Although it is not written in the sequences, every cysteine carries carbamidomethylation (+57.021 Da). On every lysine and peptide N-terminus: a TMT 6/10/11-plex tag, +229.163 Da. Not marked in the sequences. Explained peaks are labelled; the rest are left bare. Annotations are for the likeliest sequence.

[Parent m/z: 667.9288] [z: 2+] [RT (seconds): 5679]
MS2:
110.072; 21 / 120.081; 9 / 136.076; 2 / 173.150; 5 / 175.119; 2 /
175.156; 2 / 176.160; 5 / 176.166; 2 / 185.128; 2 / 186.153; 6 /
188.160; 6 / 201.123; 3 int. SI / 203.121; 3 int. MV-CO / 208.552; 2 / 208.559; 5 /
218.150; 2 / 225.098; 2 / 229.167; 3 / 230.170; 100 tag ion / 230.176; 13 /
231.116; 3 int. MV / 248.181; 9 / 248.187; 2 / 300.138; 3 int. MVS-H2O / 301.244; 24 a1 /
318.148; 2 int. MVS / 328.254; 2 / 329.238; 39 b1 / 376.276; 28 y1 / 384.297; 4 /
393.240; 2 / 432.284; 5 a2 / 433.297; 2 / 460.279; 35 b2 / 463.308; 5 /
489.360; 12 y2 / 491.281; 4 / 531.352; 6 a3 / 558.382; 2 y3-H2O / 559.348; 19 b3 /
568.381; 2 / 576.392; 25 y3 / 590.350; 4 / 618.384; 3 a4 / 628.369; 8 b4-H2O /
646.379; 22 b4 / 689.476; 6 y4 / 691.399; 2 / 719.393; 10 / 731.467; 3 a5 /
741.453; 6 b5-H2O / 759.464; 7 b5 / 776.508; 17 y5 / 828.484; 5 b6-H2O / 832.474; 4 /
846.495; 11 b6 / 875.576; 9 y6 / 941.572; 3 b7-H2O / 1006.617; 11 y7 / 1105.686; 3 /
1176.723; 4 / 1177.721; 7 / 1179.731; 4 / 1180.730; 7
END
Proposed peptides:
#1 VMVSISLK | confident, 99%
PTMs: only the fixed ones; Molecular formula: C55[13C]8H113N11[15N]2O15S; Error: +1.6 ppm; Protein match: Actin-related protein 2/3 complex subunit 2 (ARPC2, O15144); Protein's organism: Homo sapiens

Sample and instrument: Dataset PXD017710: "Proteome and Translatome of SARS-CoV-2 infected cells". The material is from Homo sapiens. Sample details: run type: fraction series; material: cells; fraction: 8. The proteins underwent trypsin digestion. Fragmentation by HCD; spectra measured on Q Exactive HF.